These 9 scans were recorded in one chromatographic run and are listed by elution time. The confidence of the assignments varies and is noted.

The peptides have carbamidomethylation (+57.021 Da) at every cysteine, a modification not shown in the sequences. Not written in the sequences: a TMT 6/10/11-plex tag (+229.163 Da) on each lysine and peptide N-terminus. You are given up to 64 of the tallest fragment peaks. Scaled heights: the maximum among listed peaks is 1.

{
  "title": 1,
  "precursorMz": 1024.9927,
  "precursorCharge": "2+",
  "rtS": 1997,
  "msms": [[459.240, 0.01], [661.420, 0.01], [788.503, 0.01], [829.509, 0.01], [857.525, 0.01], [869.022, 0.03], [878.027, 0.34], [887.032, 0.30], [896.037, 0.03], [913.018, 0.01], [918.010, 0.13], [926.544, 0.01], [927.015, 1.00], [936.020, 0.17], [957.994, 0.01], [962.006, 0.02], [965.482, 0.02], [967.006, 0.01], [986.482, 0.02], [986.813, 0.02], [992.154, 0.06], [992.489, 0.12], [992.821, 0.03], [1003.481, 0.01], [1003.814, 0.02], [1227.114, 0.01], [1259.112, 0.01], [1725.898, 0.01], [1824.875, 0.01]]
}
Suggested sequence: SNKS(ph)S(ph)S(ph)VREK
Probability correct: 0.85
Error: -0.3 ppm
Intensity explained: 2%
Bonds covered: 2 of 9
Protein match: Nuclear polyadenylated RNA-binding protein NAB2, putative (PF3D7_0623100, C6KT67)
Peak identities: 661.420 -> y3, 788.503 -> b3, 829.509 -> y5-H3PO4, 857.525 -> b4-H3PO4

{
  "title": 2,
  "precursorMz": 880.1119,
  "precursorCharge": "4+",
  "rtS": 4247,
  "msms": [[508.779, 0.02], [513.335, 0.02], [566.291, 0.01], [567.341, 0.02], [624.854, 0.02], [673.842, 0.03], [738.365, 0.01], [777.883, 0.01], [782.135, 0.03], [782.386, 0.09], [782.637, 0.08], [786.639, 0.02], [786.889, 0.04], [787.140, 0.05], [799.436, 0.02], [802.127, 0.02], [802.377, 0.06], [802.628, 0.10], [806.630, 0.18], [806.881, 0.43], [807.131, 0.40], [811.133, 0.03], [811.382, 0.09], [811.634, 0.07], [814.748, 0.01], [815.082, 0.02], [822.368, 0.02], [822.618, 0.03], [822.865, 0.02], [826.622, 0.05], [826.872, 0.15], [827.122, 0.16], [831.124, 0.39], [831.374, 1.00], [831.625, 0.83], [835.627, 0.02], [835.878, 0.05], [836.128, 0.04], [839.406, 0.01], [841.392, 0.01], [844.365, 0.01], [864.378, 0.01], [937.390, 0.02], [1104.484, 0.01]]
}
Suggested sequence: NIS(ph)KYSDESNYS(ph)S(ph)DDS(ph)RYDHK
Probability correct: 0.15
Competing matches: NIS(ph)KYSDES(ph)NYS(ph)SDDS(ph)RYDHK (0.15); NIS(ph)KYSDES(ph)NYSS(ph)DDS(ph)RYDHK (0.10); NISKYS(ph)DESNYS(ph)S(ph)DDS(ph)RYDHK (0.10)
The doubt is over which residue is modified.
Peak identities under the best match: 508.779 -> y6-H3PO4++, 513.335 -> y2, 566.291 -> y7-H3PO4++, 567.341 -> b6-H3PO4++, 624.854 -> b7-H3PO4++, 673.842 -> b7++, 738.365 -> b8++

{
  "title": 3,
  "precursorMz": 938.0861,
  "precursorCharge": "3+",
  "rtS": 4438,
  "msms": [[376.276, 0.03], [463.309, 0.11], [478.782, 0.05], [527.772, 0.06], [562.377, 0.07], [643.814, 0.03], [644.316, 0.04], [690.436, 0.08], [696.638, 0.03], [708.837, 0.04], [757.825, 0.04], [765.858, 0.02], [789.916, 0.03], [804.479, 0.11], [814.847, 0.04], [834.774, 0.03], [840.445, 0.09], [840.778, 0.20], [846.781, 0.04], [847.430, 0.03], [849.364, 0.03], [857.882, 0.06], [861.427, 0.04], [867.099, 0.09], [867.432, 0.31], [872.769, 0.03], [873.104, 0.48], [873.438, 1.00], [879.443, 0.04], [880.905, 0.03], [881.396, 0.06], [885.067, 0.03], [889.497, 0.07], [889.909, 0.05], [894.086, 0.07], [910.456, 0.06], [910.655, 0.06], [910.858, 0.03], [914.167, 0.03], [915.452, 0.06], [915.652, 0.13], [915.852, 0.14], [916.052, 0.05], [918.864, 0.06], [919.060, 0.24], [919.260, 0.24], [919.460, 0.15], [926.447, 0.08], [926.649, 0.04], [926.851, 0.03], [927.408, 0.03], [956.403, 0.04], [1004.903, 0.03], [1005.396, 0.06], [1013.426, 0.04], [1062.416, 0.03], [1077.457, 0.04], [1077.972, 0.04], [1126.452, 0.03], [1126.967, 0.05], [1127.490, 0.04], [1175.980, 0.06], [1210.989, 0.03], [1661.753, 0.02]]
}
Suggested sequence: KAS(ph)NDS(ph)YENS(ph)DVNGAVSK
Probability correct: 0.75
Competing matches: KAS(ph)NDSY(ph)ENS(ph)DVNGAVSK (0.10)
The doubt is over which residue is modified.
Protein match: DnaJ protein, putative (PF3D7_0823800, Q8IB72)
Peak identities under the best match: 376.276 -> y1, 463.309 -> y2, 478.782 -> b5-H3PO4++, 527.772 -> b5++, 562.377 -> y3, 643.814 -> b7-H3PO4++, 644.316 -> b7-H3PO4++ isotope, 690.436 -> y5, 804.479 -> y6

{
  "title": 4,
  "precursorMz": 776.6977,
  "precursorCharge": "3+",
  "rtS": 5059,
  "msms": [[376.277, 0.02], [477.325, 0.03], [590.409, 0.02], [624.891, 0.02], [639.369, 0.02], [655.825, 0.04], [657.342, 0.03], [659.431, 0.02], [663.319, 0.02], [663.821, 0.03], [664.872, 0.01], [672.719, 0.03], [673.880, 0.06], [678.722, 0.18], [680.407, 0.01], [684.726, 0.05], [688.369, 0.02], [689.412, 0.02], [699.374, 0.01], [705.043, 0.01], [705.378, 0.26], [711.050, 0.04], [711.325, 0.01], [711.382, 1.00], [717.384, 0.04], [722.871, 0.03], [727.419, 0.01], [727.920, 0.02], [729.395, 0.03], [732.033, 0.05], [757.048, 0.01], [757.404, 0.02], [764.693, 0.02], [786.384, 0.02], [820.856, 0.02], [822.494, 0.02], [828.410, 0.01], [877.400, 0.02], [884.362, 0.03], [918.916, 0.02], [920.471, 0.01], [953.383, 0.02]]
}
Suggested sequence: T(ph)ENTES(ph)KYS(ph)LTK
Probability correct: 0.55
Competing matches: TENT(ph)ES(ph)KYS(ph)LTK (0.40)
The doubt is over which residue is modified.
Protein match: Nucleoside transporter 2 (PF3D7_0824400, Q8IB78)
Peak identities under the best match: 376.277 -> y1, 477.325 -> y2, 590.409 -> y3, 639.369 -> y6++, 655.825 -> b7-H3PO4++, 657.342 -> b4-H3PO4, 659.431 -> y4-H3PO4, 673.880 -> y7-H3PO4++, 722.871 -> y7++, 757.404 -> y4, 786.384 -> b5-H3PO4, 820.856 -> b9-H3PO4++, 822.494 -> y5-H3PO4, 877.400 -> b10-H3PO4++, 884.362 -> b5, 920.471 -> y5, 953.383 -> b6-H3PO4

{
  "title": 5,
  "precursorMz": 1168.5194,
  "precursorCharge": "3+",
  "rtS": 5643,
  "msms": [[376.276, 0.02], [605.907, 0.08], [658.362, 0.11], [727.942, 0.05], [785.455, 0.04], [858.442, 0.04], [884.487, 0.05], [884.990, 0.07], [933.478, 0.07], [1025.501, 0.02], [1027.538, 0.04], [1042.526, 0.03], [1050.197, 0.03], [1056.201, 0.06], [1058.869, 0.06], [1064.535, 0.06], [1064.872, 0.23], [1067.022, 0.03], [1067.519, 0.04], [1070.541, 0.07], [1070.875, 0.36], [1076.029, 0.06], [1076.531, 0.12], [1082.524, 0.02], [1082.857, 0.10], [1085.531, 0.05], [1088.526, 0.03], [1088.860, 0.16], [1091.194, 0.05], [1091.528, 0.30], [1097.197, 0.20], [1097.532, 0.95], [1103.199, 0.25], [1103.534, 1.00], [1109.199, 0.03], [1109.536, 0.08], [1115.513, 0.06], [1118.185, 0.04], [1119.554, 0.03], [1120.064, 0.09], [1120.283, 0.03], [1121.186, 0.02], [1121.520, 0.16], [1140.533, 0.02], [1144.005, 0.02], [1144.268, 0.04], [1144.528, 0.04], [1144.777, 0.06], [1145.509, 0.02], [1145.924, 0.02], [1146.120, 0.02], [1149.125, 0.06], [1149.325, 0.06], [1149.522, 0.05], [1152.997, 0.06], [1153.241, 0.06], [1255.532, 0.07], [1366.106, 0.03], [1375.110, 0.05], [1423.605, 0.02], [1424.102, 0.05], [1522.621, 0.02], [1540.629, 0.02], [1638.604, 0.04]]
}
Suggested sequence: ELADAET(ph)TDTS(ph)DS(ph)EDEDHIINKK
Probability correct: 0.55
Competing matches: ELADAETT(ph)DTS(ph)DS(ph)EDEDHIINKK (0.30)
The doubt is over which residue is modified.
Peak identities under the best match: 376.276 -> y1, 605.907 -> y6++, 658.362 -> b4, 727.942 -> y8++, 785.455 -> y9++, 858.442 -> b6, 884.487 -> y11-H3PO4++, 884.990 -> y11-H3PO4++ isotope, 933.478 -> y11++, 1025.501 -> y13-H3PO4++, 1042.526 -> b8-H3PO4, 1076.029 -> y14-H3PO4++, 1076.531 -> y14-H3PO4++ isotope, 1255.532 -> b9, 1423.605 -> y19++, 1424.102 -> y19++ isotope, 1540.629 -> b12-H3PO4, 1638.604 -> b12

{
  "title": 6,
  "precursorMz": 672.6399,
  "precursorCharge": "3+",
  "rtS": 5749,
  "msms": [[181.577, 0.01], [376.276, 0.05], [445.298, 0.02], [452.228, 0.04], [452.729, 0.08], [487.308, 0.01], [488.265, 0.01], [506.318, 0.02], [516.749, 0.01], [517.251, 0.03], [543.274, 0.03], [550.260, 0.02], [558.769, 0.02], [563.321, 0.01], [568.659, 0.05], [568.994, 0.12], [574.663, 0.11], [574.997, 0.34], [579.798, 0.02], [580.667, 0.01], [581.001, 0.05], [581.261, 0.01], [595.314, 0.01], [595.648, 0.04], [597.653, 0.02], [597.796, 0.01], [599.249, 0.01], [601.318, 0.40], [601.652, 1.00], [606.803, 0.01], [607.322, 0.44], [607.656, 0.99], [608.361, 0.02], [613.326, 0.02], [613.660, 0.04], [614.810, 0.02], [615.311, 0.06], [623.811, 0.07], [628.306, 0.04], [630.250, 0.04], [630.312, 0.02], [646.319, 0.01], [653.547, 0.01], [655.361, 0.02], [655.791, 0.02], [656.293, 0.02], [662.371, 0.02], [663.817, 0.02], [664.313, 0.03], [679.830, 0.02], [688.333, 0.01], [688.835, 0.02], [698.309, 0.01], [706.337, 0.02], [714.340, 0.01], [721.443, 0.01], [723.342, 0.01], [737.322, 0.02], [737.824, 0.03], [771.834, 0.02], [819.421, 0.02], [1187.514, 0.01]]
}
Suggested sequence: YLSS(ph)NS(ph)RLYS(ph)K
Probability correct: 0.50
Competing matches: YLS(ph)SNS(ph)RLYS(ph)K (0.40)
The doubt is over which residue is modified.
Protein match: Protein CINCH (PF3D7_0407800, Q9U0K8)
Peak identities under the best match: 376.276 -> y1, 445.298 -> y2-H3PO4, 488.265 -> y5++, 506.318 -> b2, 543.274 -> y2, 550.260 -> b7-H3PO4++, 579.798 -> y7-H3PO4++, 599.249 -> b7++, 606.803 -> b8-H3PO4++, 608.361 -> y3-H3PO4, 655.791 -> b8++, 656.293 -> b8++ isotope, 662.371 -> b4-H3PO4, 688.333 -> y3-H2O, 706.337 -> y3, 721.443 -> y4-H3PO4, 737.322 -> b9++, 737.824 -> b9++ isotope, 771.834 -> b10-H3PO4++, 819.421 -> y4

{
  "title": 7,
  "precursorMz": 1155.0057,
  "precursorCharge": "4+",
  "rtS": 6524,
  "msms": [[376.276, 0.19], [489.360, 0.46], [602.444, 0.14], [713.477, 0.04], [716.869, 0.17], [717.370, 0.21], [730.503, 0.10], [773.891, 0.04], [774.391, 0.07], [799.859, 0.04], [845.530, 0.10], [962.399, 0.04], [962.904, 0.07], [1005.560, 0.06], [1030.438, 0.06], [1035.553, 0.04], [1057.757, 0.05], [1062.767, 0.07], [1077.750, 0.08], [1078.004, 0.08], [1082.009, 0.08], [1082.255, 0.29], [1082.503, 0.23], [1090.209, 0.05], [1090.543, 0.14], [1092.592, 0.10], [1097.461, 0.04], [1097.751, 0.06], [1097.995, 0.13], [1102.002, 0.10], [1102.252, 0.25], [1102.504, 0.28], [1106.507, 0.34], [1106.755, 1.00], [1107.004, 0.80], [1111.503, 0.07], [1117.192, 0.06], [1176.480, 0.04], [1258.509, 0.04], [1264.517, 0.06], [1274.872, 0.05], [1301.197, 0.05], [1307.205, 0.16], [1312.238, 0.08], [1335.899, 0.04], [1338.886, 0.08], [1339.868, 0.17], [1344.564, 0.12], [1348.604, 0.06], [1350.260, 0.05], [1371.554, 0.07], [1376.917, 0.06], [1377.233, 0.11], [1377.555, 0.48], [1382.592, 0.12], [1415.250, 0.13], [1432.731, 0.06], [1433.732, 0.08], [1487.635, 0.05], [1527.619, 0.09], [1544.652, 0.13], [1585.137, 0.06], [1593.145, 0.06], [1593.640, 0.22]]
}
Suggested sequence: ARIFS(ph)EEENT(ph)EVESAENNHTNS(ph)LNPNESCDQIIK
Probability correct: 0.20
Competing matches: ARIFS(ph)EEENT(ph)EVES(ph)AENNHTNSLNPNESCDQIIK (0.15); ARIFS(ph)EEENT(ph)EVESAENNHT(ph)NSLNPNESCDQIIK (0.10); ARIFSEEENTEVES(ph)AENNHT(ph)NS(ph)LNPNESCDQIIK (0.10)
The doubt is over which residue is modified.
Peak identities under the best match: 376.276 -> y1, 489.360 -> y2, 602.444 -> y3, 713.477 -> y4-NH3, 716.869 -> y10++, 717.370 -> y10++ isotope, 730.503 -> y4, 773.891 -> y11++, 774.391 -> y11++ isotope, 845.530 -> y5, 962.399 -> b13++, 962.904 -> b13++ isotope, 1005.560 -> y6, 1092.592 -> y7, 1432.731 -> y10, 1433.732 -> y10 isotope, 1593.145 -> b24++, 1593.640 -> b24++ isotope

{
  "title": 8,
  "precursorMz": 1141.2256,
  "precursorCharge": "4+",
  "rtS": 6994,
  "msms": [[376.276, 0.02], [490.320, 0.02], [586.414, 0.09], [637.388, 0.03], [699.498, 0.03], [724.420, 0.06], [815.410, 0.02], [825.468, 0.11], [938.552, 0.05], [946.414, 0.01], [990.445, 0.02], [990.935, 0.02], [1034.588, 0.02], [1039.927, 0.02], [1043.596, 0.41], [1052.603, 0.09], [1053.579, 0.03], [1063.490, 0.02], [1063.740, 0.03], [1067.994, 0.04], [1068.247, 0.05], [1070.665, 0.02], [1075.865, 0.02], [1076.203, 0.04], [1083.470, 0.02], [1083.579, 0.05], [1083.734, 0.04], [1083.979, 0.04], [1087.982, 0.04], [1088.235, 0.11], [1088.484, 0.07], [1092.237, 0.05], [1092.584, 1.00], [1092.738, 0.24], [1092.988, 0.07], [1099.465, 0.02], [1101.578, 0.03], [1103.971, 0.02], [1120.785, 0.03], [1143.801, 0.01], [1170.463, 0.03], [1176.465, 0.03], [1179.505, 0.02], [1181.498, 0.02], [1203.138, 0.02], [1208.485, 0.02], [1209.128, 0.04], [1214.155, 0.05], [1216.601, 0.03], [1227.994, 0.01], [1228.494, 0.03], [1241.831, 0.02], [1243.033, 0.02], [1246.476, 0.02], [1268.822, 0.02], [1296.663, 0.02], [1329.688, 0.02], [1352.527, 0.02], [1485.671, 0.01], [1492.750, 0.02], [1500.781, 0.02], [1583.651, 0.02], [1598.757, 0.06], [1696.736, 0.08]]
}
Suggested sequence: SLIQNSNDDIYHS(ph)S(ph)DNFDETHS(ph)YNNEDITSFNK
Probability correct: 0.60
Competing matches: SLIQNSNDDIYHS(ph)S(ph)DNFDET(ph)HSYNNEDITSFNK (0.25); SLIQNSNDDIYHS(ph)S(ph)DNFDETHSY(ph)NNEDITSFNK (0.05)
The doubt is over which residue is modified.
Protein match: Small subunit rRNA processing factor, putative (PF3D7_1207100, Q8I5X4)
Peak identities under the best match: 376.276 -> y1, 490.320 -> y2, 637.388 -> y3, 724.420 -> y4, 815.410 -> b12++, 825.468 -> y5, 938.552 -> y6, 990.935 -> b15-H3PO4++, 1039.927 -> b15++, 1053.579 -> y7, 1101.578 -> b8, 1216.601 -> b9, 1227.994 -> b18++, 1228.494 -> b18++ isotope, 1246.476 -> b28+++, 1296.663 -> y9, 1329.688 -> b10, 1492.750 -> b11

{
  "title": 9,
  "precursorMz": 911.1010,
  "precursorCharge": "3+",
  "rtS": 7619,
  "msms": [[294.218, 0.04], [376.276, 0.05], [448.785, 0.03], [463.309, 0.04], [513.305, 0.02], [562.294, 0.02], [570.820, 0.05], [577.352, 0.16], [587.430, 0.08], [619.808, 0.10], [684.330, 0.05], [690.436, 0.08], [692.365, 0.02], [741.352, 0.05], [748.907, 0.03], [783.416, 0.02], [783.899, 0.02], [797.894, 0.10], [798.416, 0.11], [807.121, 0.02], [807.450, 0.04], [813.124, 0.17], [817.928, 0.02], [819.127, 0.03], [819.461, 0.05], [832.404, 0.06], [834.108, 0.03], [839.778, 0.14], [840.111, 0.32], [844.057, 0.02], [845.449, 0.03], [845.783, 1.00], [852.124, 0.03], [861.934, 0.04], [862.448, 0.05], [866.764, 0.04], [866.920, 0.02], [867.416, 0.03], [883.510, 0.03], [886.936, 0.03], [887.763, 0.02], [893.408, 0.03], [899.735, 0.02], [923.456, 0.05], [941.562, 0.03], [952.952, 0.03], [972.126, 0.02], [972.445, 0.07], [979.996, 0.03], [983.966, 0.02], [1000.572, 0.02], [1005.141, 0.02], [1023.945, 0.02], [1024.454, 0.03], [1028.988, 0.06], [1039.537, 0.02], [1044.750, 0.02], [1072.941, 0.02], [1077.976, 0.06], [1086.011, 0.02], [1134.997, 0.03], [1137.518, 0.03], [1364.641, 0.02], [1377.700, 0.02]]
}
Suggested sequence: KPET(ph)EDENIS(ph)S(ph)LINSK
Probability correct: 0.95
Error: +1.3 ppm
Intensity explained: 34%
Bonds covered: 10 of 15
Protein match: Inner membrane complex protein (PF3D7_0522600, Q8I3N7)
Peak identities: 294.218 -> b1++, 376.276 -> y1, 448.785 -> b4-H3PO4++, 463.309 -> y2, 513.305 -> b5-H3PO4++, 562.294 -> b5++, 570.820 -> b6-H3PO4++, 577.352 -> y3, 587.430 -> b1, 619.808 -> b6++, 684.330 -> b7++, 690.436 -> y4, 692.365 -> b8-H3PO4++, 741.352 -> b8++, 748.907 -> b9-H3PO4++, 797.894 -> b9++, 832.404 -> b10-H3PO4++, 972.445 -> b12-H3PO4++, 1023.945 -> y15-H3PO4++, 1024.454 -> y15-H3PO4++ isotope, 1028.988 -> b13-H3PO4++, 1039.537 -> y7-H3PO4, 1072.941 -> y15++, 1077.976 -> b13++, 1086.011 -> b14-H3PO4++, 1134.997 -> b14++, 1137.518 -> y7, 1364.641 -> y9

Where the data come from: The sample originates from Plasmodium falciparum 3D7. Sample conditions: strain: 3D7 DiCre PP7-HA:loxP; material: schizonts (saponin-lysed parasite pellet); medium: RPMI 1640 with Albumax II in human erythrocytes; extract: SMOAC phosphopeptide enrichment, basic reversed-phase fractionation; tmt channels: vehicle (DMSO) vs rapamycin-induced PP7 disruption, 5 each; fraction: fraction 4. enzyme=trypsin. Spectra were recorded on Orbitrap Eclipse using CID fragmentation.